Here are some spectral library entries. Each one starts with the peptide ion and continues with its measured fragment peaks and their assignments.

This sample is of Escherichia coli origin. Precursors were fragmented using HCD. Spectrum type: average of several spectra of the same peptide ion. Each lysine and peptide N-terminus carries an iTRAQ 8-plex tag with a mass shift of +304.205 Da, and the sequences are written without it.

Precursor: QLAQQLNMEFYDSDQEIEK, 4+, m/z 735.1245
101.072 54 Q immonium
102.056 32 E immonium
104.054 26 M immonium
110.072 42
129.067 15
129.103 12
136.077 70 Y immonium
139.087 18
141.094 11
141.103 23
143.101 23
145.101 25
145.111 15
147.109 27
149.117 15
157.098 11
159.092 14
161.112 14
162.095 12
163.099 15
163.112 15
165.118 12
166.102 36
169.098 12
175.120 24
183.150 24
188.111 13
197.130 14
200.104 15
201.184 72
203.068 10
203.185 21
205.191 25
215.140 16
219.195 71
221.195 19
223.202 22
228.135 12
240.099 11
244.094 12
246.092 16
259.094 67
261.099 23
279.099 14
283.146 12
305.212 35 cleaved tag
309.199 15
323.222 20
375.136 13 internal NME
418.297 10
433.271 70 b1
437.260 19
451.318 100 y1
546.356 51 b2
562.352 23 y2-H2O
580.361 74 y2
616.345 10
617.396 47 b3
693.448 32 y3
746.456 11
822.487 14 y4
873.513 41 b5
986.603 16 b6
1100.635 13 b7
ID confidence: confident, 99%

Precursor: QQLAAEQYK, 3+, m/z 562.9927
101.072 48 Q immonium
102.056 25 E immonium
110.072 90
129.067 18
129.103 12
136.077 65 Y immonium
139.088 24
141.094 15
141.104 18
143.101 29
145.101 34
145.111 22
147.109 28
149.117 19
153.110 28
157.099 15
158.082 18
158.094 10
159.105 14
160.089 13
161.112 16
162.096 13
163.099 40
163.112 22
165.119 18
166.103 67
173.093 10
175.120 30
201.088 15
201.185 100
203.185 32
205.192 36
217.139 14
219.195 83
221.196 23
223.203 27
225.652 10
233.133 11
240.100 15
262.153 48
281.169 30
305.212 38 cleaved tag
323.223 32
337.712 27
362.719 10
373.231 10
376.249 14
405.271 10
420.240 10
433.271 66 b1
448.216 10
451.319 83 y1
528.768 9
533.335 10 a2
561.331 86 b2
614.385 37 y2
674.417 29 b3
705.377 16
725.421 15 y3-NH3
742.446 9 y3
745.456 29 b4
816.492 20 b5
819.434 10
945.537 10 b6
ID confidence: confident, 99%

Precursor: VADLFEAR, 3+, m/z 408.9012
103.055 6
139.087 7
141.066 4
141.094 4
141.103 10
143.101 15
145.100 15
145.111 7
147.109 9
149.117 5
152.609 6
153.109 100
158.093 24 y1-NH3
159.094 3 y1-NH3 isotope
163.098 15
163.111 4
165.118 5
166.102 15
173.092 3
175.120 52 y1
176.114 20
187.072 5 internal AD
201.124 20
201.183 5
219.194 3
229.131 15 y2-NH3
233.166 10
246.157 78 y2
249.125 14 internal FE-CO
263.164 5
277.120 10 internal FE
304.227 7
305.211 26 cleaved tag
340.161 6
357.188 6 y3-H2O
375.200 44 y3
376.284 9 a1
404.281 64 b1
475.320 12 b2
522.270 57 y4
590.346 54 b3
635.357 22 y5
750.382 15 y6
821.409 7 y7
ID confidence: confident, 99%

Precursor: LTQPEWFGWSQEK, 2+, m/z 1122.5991
101.072 8 Q immonium
110.072 5
130.066 9
139.087 20
141.094 16
141.103 14
143.101 28
143.111 8
145.101 35
145.111 18
147.109 28
149.118 22
157.098 7
159.093 22 W immonium
159.105 7
161.112 8
163.112 14
165.119 7
166.103 8
175.120 6
199.110 5 internal PE-CO
201.185 65
203.185 20
205.192 22
216.100 4 internal SQ
219.195 42
221.195 11
223.203 18
227.104 12 internal PE
259.095 4
304.229 14
305.211 34 cleaved tag
323.223 4
390.302 21 a1
413.184 7 internal PEW
417.293 5
418.297 100 b1
451.319 41 y1
475.315 13
501.334 30 b2-H2O
518.356 5
519.345 35 b2
536.370 14
560.253 6 internal PEWF
580.363 16 y2
603.376 7
619.410 13 a3
629.395 25 b3-H2O
647.404 70 b3
691.400 5 y3-NH3
708.422 7 y3
795.454 23 y4
873.500 20 b5
1038.558 23 y6
1059.586 13 b6
1185.619 13 y7
1206.646 12 b7
1263.667 8 b8
1293.600 9
1371.700 9 y8
1421.754 5
1597.807 30 y10
1826.904 8 y12
1939.983 16
ID confidence: confident, 99%